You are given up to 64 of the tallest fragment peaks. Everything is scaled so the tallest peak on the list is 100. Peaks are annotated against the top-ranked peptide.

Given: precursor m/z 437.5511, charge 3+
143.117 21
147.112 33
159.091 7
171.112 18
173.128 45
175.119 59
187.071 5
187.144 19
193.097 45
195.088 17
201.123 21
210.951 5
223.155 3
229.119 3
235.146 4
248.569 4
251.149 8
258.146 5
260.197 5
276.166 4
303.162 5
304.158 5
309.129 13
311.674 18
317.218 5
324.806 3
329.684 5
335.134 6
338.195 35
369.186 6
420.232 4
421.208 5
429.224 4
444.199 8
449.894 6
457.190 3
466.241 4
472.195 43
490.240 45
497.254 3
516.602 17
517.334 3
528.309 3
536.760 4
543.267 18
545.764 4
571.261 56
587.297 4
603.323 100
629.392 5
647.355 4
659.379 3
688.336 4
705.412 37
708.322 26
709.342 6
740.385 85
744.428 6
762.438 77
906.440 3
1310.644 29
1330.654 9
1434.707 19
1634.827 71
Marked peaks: 159.091 is imm W, 175.119 is y1, 195.088 is b2, 223.155 is internal HL-CO, 251.149 is internal HL, 304.158 is y2, 309.129 is b3, 335.134 is internal GNY, 420.232 is y6++, 444.199 is a4, 472.195 is b4, 490.240 is y3, 543.267 is a5, 571.261 is b5, 587.297 is y9++, 603.323 is y4, 708.322 is b6, 740.385 is y5, 1310.644 is precursor
Possible peptides:
* HGNYVHLWER (very high)
Modified residues: none; Calculated mass: 1309.6316 Da; Bond coverage: 9 of 9; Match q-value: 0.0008; Protein: Methylcrotonoyl-CoA carboxylase subunit alpha, mitochondrial (mccc-1, O45430); Neutral mass: 1309.631 Da

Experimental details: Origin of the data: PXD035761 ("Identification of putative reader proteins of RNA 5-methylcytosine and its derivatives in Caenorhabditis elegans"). The origin of the sample is Caenorhabditis elegans. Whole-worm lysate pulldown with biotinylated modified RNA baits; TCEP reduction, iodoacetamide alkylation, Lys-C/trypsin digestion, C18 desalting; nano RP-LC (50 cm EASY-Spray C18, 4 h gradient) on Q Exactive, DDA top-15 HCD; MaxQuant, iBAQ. Sample details: material: whole worm lysate, RNA bait pulldown; time: gravid adult; medium: NGM plates with E. coli HB101. The proteins had been digested by trypsin. The mass spectrometer was Q Exactive. Fragment peaks have been charge-reduced to 1+ wherever their charge could be determined.